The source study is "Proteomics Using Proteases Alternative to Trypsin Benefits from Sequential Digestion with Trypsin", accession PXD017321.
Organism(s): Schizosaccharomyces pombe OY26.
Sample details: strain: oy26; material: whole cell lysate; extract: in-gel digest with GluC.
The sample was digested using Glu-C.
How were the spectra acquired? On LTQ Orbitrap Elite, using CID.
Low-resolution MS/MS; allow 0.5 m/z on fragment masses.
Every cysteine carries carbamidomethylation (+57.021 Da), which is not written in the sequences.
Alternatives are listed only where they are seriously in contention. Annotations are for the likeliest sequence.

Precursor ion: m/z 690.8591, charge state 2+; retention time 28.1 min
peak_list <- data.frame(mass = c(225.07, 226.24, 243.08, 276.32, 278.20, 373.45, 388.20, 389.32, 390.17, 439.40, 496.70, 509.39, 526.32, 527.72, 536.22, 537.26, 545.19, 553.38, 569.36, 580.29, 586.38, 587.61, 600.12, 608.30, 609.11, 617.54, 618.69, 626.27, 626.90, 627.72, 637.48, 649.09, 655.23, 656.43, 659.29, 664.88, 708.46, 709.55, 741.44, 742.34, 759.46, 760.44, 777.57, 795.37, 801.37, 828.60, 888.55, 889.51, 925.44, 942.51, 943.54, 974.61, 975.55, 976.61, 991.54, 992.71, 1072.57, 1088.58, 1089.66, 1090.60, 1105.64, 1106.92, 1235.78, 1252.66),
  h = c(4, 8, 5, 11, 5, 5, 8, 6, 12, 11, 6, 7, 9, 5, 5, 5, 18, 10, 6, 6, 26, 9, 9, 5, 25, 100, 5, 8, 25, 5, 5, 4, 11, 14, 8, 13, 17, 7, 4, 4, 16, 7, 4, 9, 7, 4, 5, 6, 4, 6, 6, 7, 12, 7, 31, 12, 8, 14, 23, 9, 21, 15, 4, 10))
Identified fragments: 276.32: y2; 388.20: b3-H2O; 390.17: y3; 553.38: b10²⁺; 569.36: y5-NH3; 580.29: b5; 586.38: y5; 617.54: b11²⁺; 626.90: y11²⁺; 656.43: y6-NH3; 708.46: b6; 709.55: b6 isotope; 777.57: b7-H2O; 795.37: b7; 888.55: y8; 974.61: b9-NH3; 975.55: y9; 976.61: y9 isotope; 991.54: b9; 992.71: b9 isotope; 1072.57: y10-NH3; 1088.58: b10-NH3; 1089.66: y10; 1090.60: y10 isotope; 1105.64: b10; 1252.66: y11
ID: KYNSSKSPVNKE
Probability: 0.99
Modifications: none; Chemical formula: C59H97N17O21; Error: -0.6 ppm; Cleavages seen: 10 of 11; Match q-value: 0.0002; Organism: Schizosaccharomyces pombe; Observed mass: 1379.704 Da; Residues the ladder does not order: P8-V9